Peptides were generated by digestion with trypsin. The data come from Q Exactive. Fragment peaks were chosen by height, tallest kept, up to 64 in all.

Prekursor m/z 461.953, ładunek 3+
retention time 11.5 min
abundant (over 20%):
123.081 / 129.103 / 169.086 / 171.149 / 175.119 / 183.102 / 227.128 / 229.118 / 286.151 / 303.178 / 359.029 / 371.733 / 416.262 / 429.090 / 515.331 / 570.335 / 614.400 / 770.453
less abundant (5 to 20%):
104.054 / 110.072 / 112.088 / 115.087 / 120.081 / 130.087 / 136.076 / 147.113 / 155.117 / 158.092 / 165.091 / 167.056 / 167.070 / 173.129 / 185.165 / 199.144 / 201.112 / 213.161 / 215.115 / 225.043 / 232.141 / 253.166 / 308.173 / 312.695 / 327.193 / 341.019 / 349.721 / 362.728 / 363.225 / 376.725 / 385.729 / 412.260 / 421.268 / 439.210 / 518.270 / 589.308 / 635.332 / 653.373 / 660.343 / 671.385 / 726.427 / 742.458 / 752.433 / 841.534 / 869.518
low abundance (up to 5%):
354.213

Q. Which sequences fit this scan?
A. IRKGDTVVVIAGR
Match probability: 0.99

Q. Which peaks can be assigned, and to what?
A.
mz,ion
112.088,R-NH3 immonium
158.092,y1-NH3
175.119,y1
215.115,y2-NH3
232.141,y2
253.166,b2-NH3
286.151,y3-NH3
303.178,y3
327.193,b6-H2O^2
376.725,b7-H2O^2
385.729,b7^2
416.262,y4
515.331,y5
570.335,b5
614.400,y6
653.373,b6-H2O
671.385,b6
742.458,a7
770.453,b7
869.518,b8